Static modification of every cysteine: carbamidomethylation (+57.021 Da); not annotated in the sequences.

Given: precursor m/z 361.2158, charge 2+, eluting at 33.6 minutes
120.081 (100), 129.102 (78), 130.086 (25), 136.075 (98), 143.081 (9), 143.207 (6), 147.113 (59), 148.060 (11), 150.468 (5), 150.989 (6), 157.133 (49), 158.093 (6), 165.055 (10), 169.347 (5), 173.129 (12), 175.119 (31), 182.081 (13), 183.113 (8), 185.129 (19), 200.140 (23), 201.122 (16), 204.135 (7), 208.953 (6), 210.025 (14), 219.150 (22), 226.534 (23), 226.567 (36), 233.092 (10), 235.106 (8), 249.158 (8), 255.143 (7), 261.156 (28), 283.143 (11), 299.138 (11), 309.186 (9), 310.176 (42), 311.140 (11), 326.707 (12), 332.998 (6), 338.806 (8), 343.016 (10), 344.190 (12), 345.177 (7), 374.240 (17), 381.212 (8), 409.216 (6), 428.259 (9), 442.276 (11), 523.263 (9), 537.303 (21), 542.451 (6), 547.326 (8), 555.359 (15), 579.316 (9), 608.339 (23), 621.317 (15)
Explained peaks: 129.102 (y1-H2O+), 130.086 (y1-NH3+), 136.075 (Y immonium), 147.113 (y1+), 157.133 (a2+), 185.129 (b2+), 204.135 (y2+), 261.156 (y3+), 374.240 (y4+), 537.303 (y5+), 608.339 (y6+)
Ranked matches: {"LAYLGGK": "99%"}
PTMs: none
Molecular formula: C34H56N8O9
Monoisotopic mass: 720.4170 Da
Explained intensity: 40%
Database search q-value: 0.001
Protein's organism: Fervidobacterium changbaicum
Measured neutral mass: 720.417 Da
Residues whose order the peaks leave open: none

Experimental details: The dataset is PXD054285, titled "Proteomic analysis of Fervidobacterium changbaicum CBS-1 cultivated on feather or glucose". The biological source of the sample is Fervidobacterium changbaicum. Experimental condition: strain: CBS-1; genome: CP026721. The digesting enzyme was trypsin. Which instrument? Orbitrap Exploris 480.